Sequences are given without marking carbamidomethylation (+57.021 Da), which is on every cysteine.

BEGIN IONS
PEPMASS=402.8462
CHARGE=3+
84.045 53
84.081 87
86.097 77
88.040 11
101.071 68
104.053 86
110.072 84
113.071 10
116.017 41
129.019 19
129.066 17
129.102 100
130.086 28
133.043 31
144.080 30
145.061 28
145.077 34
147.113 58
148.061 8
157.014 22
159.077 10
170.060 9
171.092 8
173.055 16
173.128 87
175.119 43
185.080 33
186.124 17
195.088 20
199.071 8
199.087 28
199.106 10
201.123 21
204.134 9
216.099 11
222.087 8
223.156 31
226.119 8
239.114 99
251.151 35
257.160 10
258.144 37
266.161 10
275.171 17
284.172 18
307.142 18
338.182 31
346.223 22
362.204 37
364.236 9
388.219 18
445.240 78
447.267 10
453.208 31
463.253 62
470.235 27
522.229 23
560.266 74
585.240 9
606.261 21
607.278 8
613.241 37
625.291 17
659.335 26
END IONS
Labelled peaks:
147.113 y1+ +K
275.171 y2+ +Q
362.204 y3+ +S
463.253 y4+ +T
239.114 b2+ +TH
338.182 b3+ +V
453.208 b4+ +D
613.241 b5+ +C
129.102 y1-H2O+
130.086 y1-NH3+
257.160 y2-H2O+
258.144 y2-NH3+
445.240 y4-H2O+
585.240 a5+
84.045 imm. Q-NH3
84.081 imm. K-NH3
88.040 imm. D
101.071 imm. Q
104.053 imm. M
110.072 imm. H
133.043 imm. C(cam)
Matches:
1. THVDCMTSQK | secure, 99%
PTMs: only the fixed ones
Calculated monoisotopic mass: 1205.5169 Da
Precursor error: -0.1 ppm
Intensity explained: 51%
Stretches of unproven order: T1-H2

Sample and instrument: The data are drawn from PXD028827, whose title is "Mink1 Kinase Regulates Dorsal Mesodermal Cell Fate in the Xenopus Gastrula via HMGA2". Species of origin: Xenopus tropicalis. The sample: material: whole embryo lysate, soluble fraction; genotype: mink1 crispant; treatment: Cas9 with mink1 sgRNA injection; time: stage 10. Mass spectrometer used: LTQ Orbitrap Elite.